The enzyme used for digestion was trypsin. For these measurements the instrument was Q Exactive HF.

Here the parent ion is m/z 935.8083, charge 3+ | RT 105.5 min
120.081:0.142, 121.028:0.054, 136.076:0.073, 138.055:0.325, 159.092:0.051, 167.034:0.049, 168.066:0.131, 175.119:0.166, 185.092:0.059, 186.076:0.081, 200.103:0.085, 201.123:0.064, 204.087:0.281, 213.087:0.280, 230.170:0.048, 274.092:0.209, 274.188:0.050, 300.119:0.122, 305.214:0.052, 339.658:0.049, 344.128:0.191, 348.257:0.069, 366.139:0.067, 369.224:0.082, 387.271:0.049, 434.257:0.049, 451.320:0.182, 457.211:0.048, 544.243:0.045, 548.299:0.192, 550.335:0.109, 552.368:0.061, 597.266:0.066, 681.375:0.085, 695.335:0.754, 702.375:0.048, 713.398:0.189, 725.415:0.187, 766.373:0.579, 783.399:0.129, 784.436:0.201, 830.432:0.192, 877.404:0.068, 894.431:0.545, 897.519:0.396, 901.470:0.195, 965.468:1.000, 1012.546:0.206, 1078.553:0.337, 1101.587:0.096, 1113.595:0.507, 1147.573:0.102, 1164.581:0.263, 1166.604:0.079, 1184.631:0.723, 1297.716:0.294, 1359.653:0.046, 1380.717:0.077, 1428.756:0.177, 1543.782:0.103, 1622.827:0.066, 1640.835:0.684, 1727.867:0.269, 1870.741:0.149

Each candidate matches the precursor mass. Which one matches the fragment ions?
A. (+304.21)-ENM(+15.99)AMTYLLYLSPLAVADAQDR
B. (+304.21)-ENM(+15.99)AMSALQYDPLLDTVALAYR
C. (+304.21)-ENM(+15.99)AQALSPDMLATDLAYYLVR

Answer: C, (+304.21)-ENM(+15.99)AQALSPDMLATDLAYYLVR. Matches (b and y ions) = 5 for A, 5 for B and 22 for C.

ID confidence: secure, 99%
Identified fragments: 136.076: immonium Y, 175.119: y1, 185.092: int SP, 200.103: int AQ, 201.123: int LS, 213.087: int PD, 274.188: y2, 300.119: int SPD, 305.214: intact tag, 344.128: int PDM, 387.271: y3, 434.257: b1, 457.211: int PDML, 548.299: b2, 550.335: y4, 695.335: b3, 702.375: b4-CH4SO, 713.398: y5, 766.373: b4, 784.436: y6, 830.432: b5-CH4SO, 877.404: b5-NH3, 894.431: b5, 897.519: y7, 901.470: b6-CH4SO, 965.468: b6, 1012.546: y8, 1078.553: b7, 1101.587: b8-CH4SO, 1113.595: y9, 1147.573: b8-H2O, 1184.631: y10, 1297.716: y11, 1359.653: b10-H2O, 1428.756: y12, 1543.782: y13, 1622.827: y14-H2O, 1640.835: y14, 1727.867: y15